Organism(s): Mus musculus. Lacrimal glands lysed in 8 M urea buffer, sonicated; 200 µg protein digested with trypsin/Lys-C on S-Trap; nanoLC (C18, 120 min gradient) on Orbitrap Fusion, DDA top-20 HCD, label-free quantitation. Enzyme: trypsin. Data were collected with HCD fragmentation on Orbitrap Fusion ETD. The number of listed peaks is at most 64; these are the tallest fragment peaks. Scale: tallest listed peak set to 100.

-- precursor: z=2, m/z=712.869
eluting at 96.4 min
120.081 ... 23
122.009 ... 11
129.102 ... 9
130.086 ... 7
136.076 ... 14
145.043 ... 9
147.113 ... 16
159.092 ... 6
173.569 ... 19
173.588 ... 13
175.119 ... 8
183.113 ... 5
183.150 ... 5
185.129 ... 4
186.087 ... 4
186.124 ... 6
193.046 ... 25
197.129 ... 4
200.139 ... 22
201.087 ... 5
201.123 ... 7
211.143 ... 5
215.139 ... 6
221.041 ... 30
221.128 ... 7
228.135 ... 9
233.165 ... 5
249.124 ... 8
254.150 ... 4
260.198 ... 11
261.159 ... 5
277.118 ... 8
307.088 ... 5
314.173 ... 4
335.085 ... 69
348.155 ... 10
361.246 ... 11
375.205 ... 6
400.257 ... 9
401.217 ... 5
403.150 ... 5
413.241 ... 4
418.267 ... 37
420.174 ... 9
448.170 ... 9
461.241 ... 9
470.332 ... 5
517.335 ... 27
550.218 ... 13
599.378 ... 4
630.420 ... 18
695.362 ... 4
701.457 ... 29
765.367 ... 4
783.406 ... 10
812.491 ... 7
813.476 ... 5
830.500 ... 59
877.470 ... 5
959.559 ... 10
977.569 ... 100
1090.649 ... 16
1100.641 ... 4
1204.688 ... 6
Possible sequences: {"C[Methylthio]ANLFEALVGTLK": "firm"}
PTMs: methylthio (MMTS) blocking on C1 | Formula: C63H105N15O18S2 | Intensity explained: 80% | Backbone bonds with an ion: 11 of 12 | Protein match: Costars family protein ABRACL (Abracl, Q4KML4)
Ions assigned:
120.081 ... 23 (imm(F))
122.009 ... 11 (a1)
129.102 ... 9 (y1-H2O)
130.086 ... 7 (y1-NH3)
136.076 ... 14 (?)
145.043 ... 9 (?)
147.113 ... 16 (y1)
159.092 ... 6 (?)
173.569 ... 19 (?)
173.588 ... 13 (?)
175.119 ... 8 (?)
183.113 ... 5 (?)
183.150 ... 5 (?)
185.129 ... 4 (internal AL)
186.087 ... 4 (internal AN)
186.124 ... 6 (?)
193.046 ... 25 (a2)
197.129 ... 4 (internal TL-H2O)
200.139 ... 22 (internal NL-CO)
201.087 ... 5 (internal EA)
201.123 ... 7 (?)
211.143 ... 5 (?)
215.139 ... 6 (internal TL)
221.041 ... 30 (b2)
221.128 ... 7 (?)
228.135 ... 9 (internal NL)
233.165 ... 5 (internal LF-CO)
249.124 ... 8 (internal FE-CO)
254.150 ... 4 (?)
260.198 ... 11 (y2)
261.159 ... 5 (internal LF)
277.118 ... 8 (internal FE)
307.088 ... 5 (a3)
314.173 ... 4 (internal EAL)
335.085 ... 69 (b3)
348.155 ... 10 (internal FEA)
361.246 ... 11 (y3)
375.205 ... 6 (internal NLF)
400.257 ... 9 (y4-H2O)
401.217 ... 5 (?)
403.150 ... 5 (?)
413.241 ... 4 (internal EALV)
418.267 ... 37 (y4)
420.174 ... 9 (a4)
448.170 ... 9 (b4)
461.241 ... 9 (internal LFEA)
470.332 ... 5 (?)
517.335 ... 27 (y5)
550.218 ... 13 (?)
599.378 ... 4 (?)
630.420 ... 18 (y6)
695.362 ... 4 (?)
701.457 ... 29 (y7)
765.367 ... 4 (?)
783.406 ... 10 (?)
812.491 ... 7 (y8-H2O)
813.476 ... 5 (y8-NH3)
830.500 ... 59 (y8)
877.470 ... 5 (?)
959.559 ... 10 (y9-H2O)
977.569 ... 100 (y9)
1090.649 ... 16 (y10)
1100.641 ... 4 (?)
1204.688 ... 6 (y11)